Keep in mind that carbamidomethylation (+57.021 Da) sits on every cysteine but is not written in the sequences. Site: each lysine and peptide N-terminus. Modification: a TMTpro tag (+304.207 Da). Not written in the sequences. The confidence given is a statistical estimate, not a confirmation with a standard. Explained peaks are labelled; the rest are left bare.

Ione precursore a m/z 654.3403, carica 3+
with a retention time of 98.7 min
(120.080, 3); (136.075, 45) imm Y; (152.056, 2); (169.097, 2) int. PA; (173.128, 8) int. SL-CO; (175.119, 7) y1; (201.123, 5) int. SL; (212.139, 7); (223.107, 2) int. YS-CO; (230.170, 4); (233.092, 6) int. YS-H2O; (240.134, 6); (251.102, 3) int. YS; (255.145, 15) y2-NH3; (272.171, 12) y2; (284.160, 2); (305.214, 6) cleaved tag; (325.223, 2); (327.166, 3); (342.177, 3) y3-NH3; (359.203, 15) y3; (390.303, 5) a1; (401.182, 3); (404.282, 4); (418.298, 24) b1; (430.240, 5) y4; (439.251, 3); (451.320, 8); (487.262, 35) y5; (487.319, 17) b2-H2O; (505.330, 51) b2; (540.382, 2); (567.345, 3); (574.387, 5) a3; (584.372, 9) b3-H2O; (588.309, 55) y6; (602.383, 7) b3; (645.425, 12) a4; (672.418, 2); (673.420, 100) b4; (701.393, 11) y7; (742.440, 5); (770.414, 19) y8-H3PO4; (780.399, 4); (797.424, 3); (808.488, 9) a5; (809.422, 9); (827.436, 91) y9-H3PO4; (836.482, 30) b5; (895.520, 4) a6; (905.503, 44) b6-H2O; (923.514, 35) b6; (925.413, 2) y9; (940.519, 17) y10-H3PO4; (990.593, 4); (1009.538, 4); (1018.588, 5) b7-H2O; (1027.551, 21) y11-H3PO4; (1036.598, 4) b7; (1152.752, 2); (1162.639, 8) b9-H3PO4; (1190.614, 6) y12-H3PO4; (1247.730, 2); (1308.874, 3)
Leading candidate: LSPAYSLGS[+79.9663]LTGASPR [0.99]
Modifications: phosphorylation on S9
Chemical formula: C77[13C]7H139N20[15N]2O29P
Intensity explained: 89%
Backbone bonds with an ion: 14 of 15
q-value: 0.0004
Protein: Pleckstrin homology-like domain family B member 1 (Phldb1, Q6PDH0)
Species: Mus musculus
Measured neutral mass: 1959.999 Da
Order not shown by the fragments: G8-S9

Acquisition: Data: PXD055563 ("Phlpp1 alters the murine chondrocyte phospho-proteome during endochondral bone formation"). The specimen is from Mus musculus. Sample conditions: material: chondrocytes; extract: phosphopeptide enriched (Fe-NTA); fraction: 07. Digestion: trypsin. Run on Orbitrap Fusion Lumos.